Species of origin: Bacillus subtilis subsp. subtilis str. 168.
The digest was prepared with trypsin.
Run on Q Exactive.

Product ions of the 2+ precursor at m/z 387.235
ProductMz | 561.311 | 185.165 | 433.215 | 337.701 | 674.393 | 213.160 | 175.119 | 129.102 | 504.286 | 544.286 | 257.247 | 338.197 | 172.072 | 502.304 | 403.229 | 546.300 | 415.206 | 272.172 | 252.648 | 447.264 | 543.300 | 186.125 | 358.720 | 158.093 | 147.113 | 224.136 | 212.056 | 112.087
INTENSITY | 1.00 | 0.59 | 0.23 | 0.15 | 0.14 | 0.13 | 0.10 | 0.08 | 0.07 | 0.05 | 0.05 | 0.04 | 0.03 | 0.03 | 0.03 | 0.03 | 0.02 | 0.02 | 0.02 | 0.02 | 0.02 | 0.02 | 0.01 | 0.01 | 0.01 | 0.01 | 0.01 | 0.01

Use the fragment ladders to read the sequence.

The precursor, m/z 387.235 with charge state 2+, has neutral mass 772.455 Da.

y-ion series, C-terminus onward, starting at 19.018 (water plus a proton):
y1 147.113: +128.095 = K
y ion 447.264: +300.151 = an unresolved gap
y ion 504.286: +57.022 = G
y ion 561.311: +57.025 = G
y ion 674.393: +113.082 = L/I
Subtract the last y ion from the whole peptide (MH+): 99.07 = V

That gives VLGG(300.151 Da)K; these steps do not settle the rest. Mass does not tell L from I, so L stands for either.

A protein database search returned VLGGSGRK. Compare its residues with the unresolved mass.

SGR weighs 300.155, for the gap of 300.151.
The whole peptide comes to 772.456 Da, against 772.455 measured.

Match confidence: 99%
Peak labels: R-17 immonium (112.087), y1-18 (129.102), y1 (147.113), a2 (185.165), b2 (213.160), y4^2+ (224.136), y5^2+ (252.648), y7^2+ (337.701), y4 (447.264), y5 (504.286), y6-18 (543.300), y6-17 (544.286), y6 (561.311), y7 (674.393)